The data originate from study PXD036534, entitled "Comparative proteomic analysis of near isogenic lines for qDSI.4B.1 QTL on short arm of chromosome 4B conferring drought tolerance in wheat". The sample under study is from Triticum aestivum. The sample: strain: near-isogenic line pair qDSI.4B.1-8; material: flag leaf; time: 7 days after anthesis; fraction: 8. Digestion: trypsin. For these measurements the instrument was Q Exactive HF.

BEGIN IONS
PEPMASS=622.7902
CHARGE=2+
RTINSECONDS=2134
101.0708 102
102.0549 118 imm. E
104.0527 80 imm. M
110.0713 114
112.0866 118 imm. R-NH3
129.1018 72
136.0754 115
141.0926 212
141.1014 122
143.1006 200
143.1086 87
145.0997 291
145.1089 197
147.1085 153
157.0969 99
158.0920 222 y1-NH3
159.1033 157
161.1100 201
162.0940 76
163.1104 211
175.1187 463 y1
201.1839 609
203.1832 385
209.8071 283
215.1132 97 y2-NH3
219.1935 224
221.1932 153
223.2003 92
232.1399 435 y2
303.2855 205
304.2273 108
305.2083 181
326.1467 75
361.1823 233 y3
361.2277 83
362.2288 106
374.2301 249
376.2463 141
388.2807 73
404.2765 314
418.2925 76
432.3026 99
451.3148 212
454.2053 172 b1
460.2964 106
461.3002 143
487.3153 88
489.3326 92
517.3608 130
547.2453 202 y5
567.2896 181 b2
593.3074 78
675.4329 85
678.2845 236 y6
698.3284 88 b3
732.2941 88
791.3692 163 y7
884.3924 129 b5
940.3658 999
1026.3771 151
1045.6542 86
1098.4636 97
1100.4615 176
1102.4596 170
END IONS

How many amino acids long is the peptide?
It has 8 residues.

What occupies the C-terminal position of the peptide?
Arginine, i.e. R.

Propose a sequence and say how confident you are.
[iTRAQ8plex]-C[Methylthio]LMGEEGR (99%)